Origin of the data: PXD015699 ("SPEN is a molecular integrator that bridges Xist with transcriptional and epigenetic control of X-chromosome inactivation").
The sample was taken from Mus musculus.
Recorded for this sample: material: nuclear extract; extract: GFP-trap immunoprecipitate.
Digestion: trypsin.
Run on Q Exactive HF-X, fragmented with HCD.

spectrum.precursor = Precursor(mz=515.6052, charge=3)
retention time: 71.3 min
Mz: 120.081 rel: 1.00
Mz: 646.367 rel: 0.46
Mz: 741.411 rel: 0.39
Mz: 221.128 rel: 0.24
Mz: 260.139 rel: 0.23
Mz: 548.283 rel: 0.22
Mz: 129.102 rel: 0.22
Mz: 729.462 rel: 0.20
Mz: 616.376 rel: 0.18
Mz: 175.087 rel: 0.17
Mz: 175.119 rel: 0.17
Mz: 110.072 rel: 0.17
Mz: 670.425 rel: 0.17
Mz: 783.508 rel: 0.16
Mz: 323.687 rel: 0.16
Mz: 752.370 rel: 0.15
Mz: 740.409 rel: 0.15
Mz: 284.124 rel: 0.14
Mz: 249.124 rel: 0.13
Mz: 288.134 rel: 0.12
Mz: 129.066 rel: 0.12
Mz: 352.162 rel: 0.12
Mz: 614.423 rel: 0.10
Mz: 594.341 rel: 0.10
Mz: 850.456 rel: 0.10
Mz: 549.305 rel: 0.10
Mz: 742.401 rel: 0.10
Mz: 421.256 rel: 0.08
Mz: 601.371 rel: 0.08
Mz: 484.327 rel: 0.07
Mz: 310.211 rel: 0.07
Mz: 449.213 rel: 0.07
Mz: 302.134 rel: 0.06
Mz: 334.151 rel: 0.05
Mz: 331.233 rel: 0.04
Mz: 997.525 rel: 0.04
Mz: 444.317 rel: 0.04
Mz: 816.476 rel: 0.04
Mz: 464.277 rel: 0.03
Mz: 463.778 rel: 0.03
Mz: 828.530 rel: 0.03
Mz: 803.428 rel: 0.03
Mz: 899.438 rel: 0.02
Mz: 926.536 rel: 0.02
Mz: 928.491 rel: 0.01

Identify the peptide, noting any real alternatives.
HVDPVFGFPQFVR (near certain, 99%)

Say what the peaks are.
110.072 is H immonium, 120.081 is F immonium, 175.119 is y1, 323.687 is y5(2+), 334.151 is b3-H2O, 352.162 is b3, 421.256 is y3, 449.213 is b4, 548.283 is b5, 646.367 is y5, 752.370 is b7, 850.456 is y7, 899.438 is b8, 997.525 is y8